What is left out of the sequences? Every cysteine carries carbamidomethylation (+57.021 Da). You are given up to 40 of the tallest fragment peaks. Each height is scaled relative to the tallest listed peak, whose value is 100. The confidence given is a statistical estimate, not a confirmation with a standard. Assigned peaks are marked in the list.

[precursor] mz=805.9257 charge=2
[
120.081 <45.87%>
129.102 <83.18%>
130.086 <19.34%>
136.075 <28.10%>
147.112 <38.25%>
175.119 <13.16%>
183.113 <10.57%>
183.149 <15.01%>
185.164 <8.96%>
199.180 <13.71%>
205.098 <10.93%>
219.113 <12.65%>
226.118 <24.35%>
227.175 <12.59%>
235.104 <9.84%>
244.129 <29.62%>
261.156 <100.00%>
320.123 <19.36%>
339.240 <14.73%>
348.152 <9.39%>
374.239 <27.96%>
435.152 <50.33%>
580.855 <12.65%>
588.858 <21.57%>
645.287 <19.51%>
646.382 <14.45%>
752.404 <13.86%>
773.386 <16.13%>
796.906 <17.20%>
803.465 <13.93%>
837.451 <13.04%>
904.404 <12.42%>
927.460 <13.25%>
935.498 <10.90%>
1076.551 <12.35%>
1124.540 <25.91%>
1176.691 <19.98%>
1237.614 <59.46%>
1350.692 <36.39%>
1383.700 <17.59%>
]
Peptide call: no confident match
Observed mass: 1609.837 Da

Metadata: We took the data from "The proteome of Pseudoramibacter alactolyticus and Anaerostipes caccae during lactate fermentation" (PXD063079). Organisms in this study: Anaerostipes caccae and Pseudoramibacter alactolyticus. Cleavage enzyme: trypsin. Fragmentation by HCD; spectra measured on Q Exactive.